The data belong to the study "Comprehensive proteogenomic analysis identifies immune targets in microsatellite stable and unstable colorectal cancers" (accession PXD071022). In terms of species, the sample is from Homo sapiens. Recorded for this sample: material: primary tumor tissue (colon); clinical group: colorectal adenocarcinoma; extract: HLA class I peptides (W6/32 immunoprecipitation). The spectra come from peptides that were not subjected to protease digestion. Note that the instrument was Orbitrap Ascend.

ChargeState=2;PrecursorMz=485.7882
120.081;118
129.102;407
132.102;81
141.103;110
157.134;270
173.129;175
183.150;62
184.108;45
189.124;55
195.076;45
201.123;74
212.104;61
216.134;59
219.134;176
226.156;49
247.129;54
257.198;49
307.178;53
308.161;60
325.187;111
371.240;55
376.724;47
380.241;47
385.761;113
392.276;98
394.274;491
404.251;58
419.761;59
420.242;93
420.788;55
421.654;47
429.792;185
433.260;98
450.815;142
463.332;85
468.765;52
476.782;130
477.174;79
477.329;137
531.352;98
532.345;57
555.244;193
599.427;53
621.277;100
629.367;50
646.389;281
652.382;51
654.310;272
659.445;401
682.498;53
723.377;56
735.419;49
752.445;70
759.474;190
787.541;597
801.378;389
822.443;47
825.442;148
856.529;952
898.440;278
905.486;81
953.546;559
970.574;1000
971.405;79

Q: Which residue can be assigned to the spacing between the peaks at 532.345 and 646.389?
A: Spacing 114.044 -> asparagine (N), residue mass 114.043.

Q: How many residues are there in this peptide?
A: A total of 9 residues.

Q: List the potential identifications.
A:
1. NPLNKGKSL | near certain, 99%

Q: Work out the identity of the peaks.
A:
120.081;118 n/a
129.102;407 n/a
132.102;81 y1
141.103;110 n/a
157.134;270 n/a
173.129;175 n/a
183.150;62 n/a
184.108;45 a2
189.124;55 n/a
195.076;45 b2-NH3
201.123;74 y2-H2O
212.104;61 b2
216.134;59 n/a
219.134;176 y2
226.156;49 n/a
247.129;54 n/a
257.198;49 n/a
307.178;53 b3-H2O
308.161;60 b3-NH3
325.187;111 b3
371.240;55 y7-H2O 2+
376.724;47 b7 2+
380.241;47 y7 2+
385.761;113 n/a
392.276;98 n/a
394.274;491 n/a
404.251;58 y4
419.761;59 y8-H2O 2+
420.242;93 b8 2+
420.788;55 n/a
421.654;47 n/a
429.792;185 n/a
433.260;98 n/a
450.815;142 n/a
463.332;85 n/a
468.765;52 n/a
476.782;130 prec-H2O 2+
477.174;79 n/a
477.329;137 n/a
531.352;98 n/a
532.345;57 y5
555.244;193 n/a
599.427;53 n/a
621.277;100 n/a
629.367;50 y6-NH3
646.389;281 y6
652.382;51 n/a
654.310;272 n/a
659.445;401 n/a
682.498;53 n/a
723.377;56 n/a
735.419;49 b7-NH3
752.445;70 b7
759.474;190 y7
787.541;597 n/a
801.378;389 n/a
822.443;47 b8-NH3
825.442;148 n/a
856.529;952 y8
898.440;278 n/a
905.486;81 n/a
953.546;559 n/a
970.574;1000 prec
971.405;79 n/a
Probable second peptide in the scan: AIKKKLTGI (2+, m/z 486.33): 189.12 is y2, 531.35 is y5, 659.45 is y6, 682.50 is b6, 787.54 is y7